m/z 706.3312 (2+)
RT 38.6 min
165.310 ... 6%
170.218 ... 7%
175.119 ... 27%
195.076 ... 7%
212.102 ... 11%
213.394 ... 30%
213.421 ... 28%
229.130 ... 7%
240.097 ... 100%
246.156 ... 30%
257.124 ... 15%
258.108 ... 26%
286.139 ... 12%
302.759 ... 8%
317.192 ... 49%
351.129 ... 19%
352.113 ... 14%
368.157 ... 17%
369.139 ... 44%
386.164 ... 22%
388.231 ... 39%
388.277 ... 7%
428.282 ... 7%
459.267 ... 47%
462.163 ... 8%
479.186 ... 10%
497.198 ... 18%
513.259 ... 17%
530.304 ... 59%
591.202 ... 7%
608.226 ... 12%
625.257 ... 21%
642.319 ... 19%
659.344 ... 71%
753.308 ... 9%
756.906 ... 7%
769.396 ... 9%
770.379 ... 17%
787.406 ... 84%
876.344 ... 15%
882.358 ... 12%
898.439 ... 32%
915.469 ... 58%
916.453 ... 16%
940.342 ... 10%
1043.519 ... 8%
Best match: [-17.0265]-QQEQQQEAAAAAR - 0.99
Molecular formula: C56H90N20O23
Protein: GrpE protein homolog (CHLRE_14g632000v5, A0A2K3CYR7)
Order taken from the database: Q1-Q2
Peak annotations: {"b2": 240.097, "y8": 787.406, "y7": 659.344, "y6": 530.304, "y9": 915.469, "y3": 317.192, "y5": 459.267, "b3": 369.139, "y4": 388.231, "y9-NH3": 898.439, "y2": 246.156, "y1": 175.119, "int QE": 258.108, "int QEQ": 386.164, "b5": 625.257, "b3-H2O": 351.129, "y7-NH3": 642.319, "b4": 497.198, "y8-NH3": 770.379, "int QEQ-H2O": 368.157, "y10-H2O 2+": 513.259, "int QQ": 257.124, "b3-NH3": 352.113, "b5-NH3": 608.226, "b7": 882.358, "a2": 212.102, "b4-H2O": 479.186, "b6": 753.308, "y8-H2O": 769.396, "y10": 1043.519, "y2-NH3": 229.130}

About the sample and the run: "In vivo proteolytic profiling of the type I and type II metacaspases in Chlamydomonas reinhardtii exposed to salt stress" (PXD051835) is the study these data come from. The sample material stems from Chlamydomonas reinhardtii. The sample: material: cells; extract: N-terminal peptides enriched by strong cation exchange; mix: wild type (light label) and metacaspase mutant (heavy label). Proteins were cut into peptides with trypsin. Data were collected with HCD fragmentation on Q Exactive HF.